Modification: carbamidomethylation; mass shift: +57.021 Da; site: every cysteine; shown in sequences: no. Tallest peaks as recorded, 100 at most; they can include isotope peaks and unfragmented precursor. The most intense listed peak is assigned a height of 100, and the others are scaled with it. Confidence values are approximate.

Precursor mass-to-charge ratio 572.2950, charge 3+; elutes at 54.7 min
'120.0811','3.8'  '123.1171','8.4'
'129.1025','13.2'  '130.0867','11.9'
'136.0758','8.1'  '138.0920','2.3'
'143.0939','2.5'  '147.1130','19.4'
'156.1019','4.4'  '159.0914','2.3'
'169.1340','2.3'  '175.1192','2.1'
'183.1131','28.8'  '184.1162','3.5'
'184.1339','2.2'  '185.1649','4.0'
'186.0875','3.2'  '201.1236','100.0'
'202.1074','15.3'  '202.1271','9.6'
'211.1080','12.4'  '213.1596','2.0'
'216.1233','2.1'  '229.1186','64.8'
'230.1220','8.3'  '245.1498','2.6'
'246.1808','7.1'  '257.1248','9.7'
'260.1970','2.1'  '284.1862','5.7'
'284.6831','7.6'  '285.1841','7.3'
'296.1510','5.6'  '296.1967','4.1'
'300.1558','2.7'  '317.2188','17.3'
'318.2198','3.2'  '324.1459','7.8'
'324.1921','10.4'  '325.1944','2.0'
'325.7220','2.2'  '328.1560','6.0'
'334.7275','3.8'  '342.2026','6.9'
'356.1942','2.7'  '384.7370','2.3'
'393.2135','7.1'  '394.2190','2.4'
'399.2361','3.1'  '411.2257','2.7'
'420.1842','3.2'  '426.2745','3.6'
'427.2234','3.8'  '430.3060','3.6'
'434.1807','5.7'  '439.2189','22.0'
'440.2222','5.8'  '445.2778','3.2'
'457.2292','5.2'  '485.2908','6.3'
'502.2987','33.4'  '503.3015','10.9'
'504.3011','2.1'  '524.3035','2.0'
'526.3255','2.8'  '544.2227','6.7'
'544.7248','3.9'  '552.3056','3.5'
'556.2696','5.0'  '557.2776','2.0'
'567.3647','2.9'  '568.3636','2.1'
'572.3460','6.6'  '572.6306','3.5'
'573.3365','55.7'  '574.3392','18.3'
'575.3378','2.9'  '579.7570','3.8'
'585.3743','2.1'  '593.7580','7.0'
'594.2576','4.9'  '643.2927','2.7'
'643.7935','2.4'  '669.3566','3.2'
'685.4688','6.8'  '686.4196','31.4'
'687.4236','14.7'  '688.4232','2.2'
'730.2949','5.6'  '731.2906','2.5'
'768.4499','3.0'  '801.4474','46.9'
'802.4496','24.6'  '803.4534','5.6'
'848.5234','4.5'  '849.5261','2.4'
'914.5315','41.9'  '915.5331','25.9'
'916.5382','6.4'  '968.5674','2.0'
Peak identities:
m/z 147.1130: y1 +K
m/z 260.1970: y2 +L
m/z 317.2188: y3 +G
m/z 430.3060: y4 +I
m/z 848.5234: y8
m/z 324.1459: b2 +HW
m/z 730.2949: b5 +YEN
m/z 434.1807: b6++ +H
m/z 544.2227: b8++ +YG
m/z 593.7580: b9++ +V
m/z 643.2927: b10++ +V
m/z 129.1025: y1-H2O
m/z 130.0867: y1-NH3
m/z 296.1510: a2
m/z 136.0758: immonium Y
m/z 159.0914: immonium W
m/z 318.2198: y3 M+1
m/z 544.7248: b8++ M+1
m/z 594.2576: b9++ M+1
m/z 643.7935: b10++ M+1
m/z 849.5261: y8 M+1
Ranked matches: {"HWYENHYGVVIGLK": 0.99}
Mods: none | Chemical formula: C82H115N21O20 | Calculated monoisotopic mass: 1713.8627 Da | Mass error: +0.3 ppm | Matched intensity: 15% | Bond coverage: 9 of 13 | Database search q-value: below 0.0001 | From protein: 40S ribosomal protein S8 (Esi_0108_0022, D7FHG3) | Protein's organism: Ectocarpus siliculosus | Order taken from the database: H1-W2, Y3-N5, Y7-G8
Another precursor seems to contribute: EVLDLAGQAVK [z=2] - b2 229.1186, y2 246.1808, b3 342.2026, y4 445.2778, b4 457.2292, y5 502.2987, y6 573.3365, y7 686.4196, y8 801.4474, y9 914.5315

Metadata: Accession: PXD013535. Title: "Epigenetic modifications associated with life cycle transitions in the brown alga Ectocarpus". Species sampled: Ectocarpus siliculosus. Enzyme used for proteolysis: trypsin. Spectra were acquired by HCD fragmentation; the instrument was Q Exactive HF-X.